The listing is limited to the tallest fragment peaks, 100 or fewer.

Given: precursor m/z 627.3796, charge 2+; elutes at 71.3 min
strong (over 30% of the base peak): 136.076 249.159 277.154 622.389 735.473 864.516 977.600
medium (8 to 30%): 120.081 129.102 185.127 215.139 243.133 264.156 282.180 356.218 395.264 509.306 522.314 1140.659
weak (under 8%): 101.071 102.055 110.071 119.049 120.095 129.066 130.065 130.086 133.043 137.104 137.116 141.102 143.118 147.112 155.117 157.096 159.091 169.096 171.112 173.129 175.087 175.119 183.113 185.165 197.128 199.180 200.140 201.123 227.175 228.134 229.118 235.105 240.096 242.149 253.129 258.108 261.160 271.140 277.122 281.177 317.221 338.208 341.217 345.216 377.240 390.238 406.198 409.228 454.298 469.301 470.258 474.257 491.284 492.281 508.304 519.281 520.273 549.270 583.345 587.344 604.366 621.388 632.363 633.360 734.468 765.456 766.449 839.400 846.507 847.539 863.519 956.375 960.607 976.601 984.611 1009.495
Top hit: LYIELLNLPR[+10.0083] (confidence 99%)
Theoretical neutral mass: 1252.7419 Da
Precursor mass error: +2.2 ppm
Share of listed intensity explained: 76%
Protein match: DNA ligase 4 (LIG4, P49917)
Residues: 92-101
Protein's organism: Homo sapiens
Peak annotations:
249.159	a(2)
136.076	imm Y
864.516	y(7)
977.600	y(8)
277.154	b(2)
735.473	y(6)
622.389	y(5)
509.306	y(4)
282.180	y(2)
243.133	int. IE
215.139	int. IE-28
356.218	int. IEL
185.127	y(1)
395.264	y(3)
1140.659	y(9)
390.238	b(3)
519.281	b(4)
406.198	int. YIE
341.217	int. LLN
846.507	y(7)-18
228.134	int. LN
227.175	int. LL
199.180	int. LL-28
492.281	y(4)-17
200.140	int. LN-28
491.284	a(4)
102.055	imm E
470.258	int. ELLN
469.301	int. IELL
338.208	int. IEL-18
604.366	a(5)
454.298	int. LLNL
632.363	b(5)

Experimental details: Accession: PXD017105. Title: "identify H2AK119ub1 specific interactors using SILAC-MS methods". The sample derives from Homo sapiens. Enzymatic digestion was performed using trypsin. Instrument: Q Exactive, HCD.